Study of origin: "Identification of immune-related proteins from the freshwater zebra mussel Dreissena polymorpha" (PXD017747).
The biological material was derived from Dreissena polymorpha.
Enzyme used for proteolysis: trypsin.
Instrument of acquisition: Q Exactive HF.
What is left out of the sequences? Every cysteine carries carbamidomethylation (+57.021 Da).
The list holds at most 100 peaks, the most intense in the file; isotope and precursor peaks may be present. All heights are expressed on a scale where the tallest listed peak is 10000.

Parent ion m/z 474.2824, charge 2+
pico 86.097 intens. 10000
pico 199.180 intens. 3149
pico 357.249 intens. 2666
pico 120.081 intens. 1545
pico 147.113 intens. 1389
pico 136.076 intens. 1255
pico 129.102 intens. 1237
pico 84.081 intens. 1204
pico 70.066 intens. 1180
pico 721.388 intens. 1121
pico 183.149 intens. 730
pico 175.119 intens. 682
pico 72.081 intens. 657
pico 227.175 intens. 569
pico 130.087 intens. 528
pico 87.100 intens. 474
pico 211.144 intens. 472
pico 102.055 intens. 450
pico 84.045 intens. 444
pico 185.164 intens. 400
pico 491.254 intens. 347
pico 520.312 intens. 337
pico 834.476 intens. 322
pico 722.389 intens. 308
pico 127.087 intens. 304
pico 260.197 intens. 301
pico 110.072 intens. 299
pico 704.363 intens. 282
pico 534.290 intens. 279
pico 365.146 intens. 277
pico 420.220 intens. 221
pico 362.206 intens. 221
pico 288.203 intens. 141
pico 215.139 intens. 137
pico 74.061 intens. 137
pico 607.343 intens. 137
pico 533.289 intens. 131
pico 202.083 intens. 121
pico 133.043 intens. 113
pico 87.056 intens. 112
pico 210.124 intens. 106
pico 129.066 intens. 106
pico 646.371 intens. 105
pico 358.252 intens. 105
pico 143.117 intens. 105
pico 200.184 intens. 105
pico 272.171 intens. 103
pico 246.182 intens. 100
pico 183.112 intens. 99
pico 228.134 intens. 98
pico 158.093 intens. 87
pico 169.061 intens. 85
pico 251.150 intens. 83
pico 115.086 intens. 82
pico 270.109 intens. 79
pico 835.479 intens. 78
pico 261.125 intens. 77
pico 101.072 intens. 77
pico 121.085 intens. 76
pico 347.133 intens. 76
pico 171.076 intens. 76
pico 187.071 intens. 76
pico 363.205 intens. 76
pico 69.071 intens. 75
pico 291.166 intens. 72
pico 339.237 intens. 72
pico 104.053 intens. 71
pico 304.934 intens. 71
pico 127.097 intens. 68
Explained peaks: imm(L/I) at 86.10, a(2) at 199.18, y(3) at 357.25, y(1) at 147.11, imm(Y) at 136.08, y(1)-H2O at 129.10, imm(K-NH3) at 84.08, imm(P) at 70.07, y(6) at 721.39, PI-CO internal at 183.15, b(2) at 227.18, y(1)-NH3 at 130.09, imm(L/I)+i at 87.10, PI internal at 211.14, y(4) at 520.31, y(7) at 834.48, y(6)+i at 722.39, y(2) at 260.20, y(6)-NH3 at 704.36, NSY internal at 365.15, y(5) at 607.34, NS internal at 202.08, imm(N) at 87.06, y(3)+i at 358.25, a(2)+i at 200.18, LN internal at 228.13, y(7)+i at 835.48, YP internal at 261.13, NSY-H2O internal at 347.13, y(3)-H2O at 339.24
Putative peptide: LLNSYPIK, probability 0.99
Modified residues: none
Elemental formula: C45H74N10O12
Mass error: +1.6 ppm
Bonds covered: 7 of 7
Measured neutral mass: 946.550 Da